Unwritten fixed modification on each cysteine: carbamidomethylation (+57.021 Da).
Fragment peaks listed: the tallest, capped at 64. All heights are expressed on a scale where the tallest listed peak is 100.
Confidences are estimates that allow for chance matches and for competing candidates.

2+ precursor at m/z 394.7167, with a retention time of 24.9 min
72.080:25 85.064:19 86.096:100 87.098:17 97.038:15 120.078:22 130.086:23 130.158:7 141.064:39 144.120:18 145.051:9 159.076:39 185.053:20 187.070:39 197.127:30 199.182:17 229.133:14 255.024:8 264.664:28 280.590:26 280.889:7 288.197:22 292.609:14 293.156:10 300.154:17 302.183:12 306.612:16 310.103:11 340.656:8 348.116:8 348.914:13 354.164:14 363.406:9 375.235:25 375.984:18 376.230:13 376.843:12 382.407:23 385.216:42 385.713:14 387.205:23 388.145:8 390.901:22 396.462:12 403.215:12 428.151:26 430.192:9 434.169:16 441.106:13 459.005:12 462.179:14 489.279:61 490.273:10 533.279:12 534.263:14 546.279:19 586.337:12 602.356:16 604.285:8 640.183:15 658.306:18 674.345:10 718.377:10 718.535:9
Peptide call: ADINSLR
How sure: moderate
Neutral mass: 787.419 Da
Interpreted peaks: 86.096 [imm. L/I], 159.076 [a2], 187.070 [b2], 288.197 [y2], 300.154 [b3], 375.235 [y3], 385.713 [precursor-H2O 2+], 430.192 [internal-DINS], 489.279 [y4], 602.356 [y5]

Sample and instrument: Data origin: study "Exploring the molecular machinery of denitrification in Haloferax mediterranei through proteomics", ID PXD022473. Origin (species): Haloferax mediterranei ATCC 33500. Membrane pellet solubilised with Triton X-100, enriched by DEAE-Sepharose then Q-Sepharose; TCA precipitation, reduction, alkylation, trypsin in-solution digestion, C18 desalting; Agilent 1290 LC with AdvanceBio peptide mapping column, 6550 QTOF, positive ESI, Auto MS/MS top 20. Sample conditions: strain: R-4 (ATCC 33500); material: membrane fraction (detergent micelles); genotype: wild type; treatment: anaerobic with 50 mM nitrate (denitrifying); time: 6 days anaerobic incubation; medium: 20% salt water with 0.5% yeast extract; extract: Triton X-100 solubilised membrane proteins; method: reversed-phase peptide LC, positive ESI QTOF, Auto MS/MS. Enzyme: trypsin. Fragmentation mode: CID.